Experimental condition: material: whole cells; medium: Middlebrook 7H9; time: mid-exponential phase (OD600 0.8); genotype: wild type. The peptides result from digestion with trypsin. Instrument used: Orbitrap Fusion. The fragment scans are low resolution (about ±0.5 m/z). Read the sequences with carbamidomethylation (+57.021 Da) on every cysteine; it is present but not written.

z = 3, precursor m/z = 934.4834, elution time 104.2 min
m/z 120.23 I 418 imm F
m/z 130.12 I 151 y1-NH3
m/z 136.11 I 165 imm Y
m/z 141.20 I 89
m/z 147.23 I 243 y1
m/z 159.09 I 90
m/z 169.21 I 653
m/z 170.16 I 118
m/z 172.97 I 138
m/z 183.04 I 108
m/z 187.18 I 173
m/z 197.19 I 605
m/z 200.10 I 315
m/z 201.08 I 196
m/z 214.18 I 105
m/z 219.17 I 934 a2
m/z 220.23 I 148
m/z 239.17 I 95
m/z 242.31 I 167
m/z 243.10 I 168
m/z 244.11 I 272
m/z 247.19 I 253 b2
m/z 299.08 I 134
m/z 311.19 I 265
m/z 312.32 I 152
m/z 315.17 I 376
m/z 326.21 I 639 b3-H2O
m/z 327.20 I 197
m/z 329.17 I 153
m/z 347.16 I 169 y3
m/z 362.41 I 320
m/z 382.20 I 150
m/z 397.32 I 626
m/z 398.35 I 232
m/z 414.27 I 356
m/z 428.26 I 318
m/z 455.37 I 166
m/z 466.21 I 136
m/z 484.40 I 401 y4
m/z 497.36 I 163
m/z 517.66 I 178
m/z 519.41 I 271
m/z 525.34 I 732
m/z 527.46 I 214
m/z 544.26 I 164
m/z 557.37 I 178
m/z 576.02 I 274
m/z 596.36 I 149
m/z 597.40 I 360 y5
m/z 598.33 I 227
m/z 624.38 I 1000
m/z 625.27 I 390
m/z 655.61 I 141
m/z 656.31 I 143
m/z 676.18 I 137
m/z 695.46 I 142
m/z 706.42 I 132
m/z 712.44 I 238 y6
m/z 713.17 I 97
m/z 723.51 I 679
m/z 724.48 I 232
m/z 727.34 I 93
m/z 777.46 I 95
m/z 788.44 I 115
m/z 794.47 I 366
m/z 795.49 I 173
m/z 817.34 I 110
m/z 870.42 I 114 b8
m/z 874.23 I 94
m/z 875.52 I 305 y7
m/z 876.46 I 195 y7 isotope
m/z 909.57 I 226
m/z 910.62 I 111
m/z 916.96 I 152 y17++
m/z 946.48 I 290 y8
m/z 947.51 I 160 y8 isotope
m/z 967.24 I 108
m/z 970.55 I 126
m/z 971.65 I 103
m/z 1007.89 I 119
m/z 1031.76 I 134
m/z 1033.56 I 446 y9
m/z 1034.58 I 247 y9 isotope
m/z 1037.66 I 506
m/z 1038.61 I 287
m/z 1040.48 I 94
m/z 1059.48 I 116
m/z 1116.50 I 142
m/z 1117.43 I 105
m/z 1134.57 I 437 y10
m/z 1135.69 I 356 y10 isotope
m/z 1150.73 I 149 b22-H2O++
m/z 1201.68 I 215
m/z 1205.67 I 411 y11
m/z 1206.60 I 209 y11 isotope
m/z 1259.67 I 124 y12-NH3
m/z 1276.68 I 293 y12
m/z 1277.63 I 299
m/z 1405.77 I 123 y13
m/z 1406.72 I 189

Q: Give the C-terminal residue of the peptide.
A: K (lysine).

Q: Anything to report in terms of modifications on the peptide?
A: No, none.

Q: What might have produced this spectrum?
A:
1) FVPVEAQVVADQIEAATSAYDLHTVK [high]

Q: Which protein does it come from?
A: pyridoxal kinase (MSMEG_0464, A0QPP0), residues 53 to 78.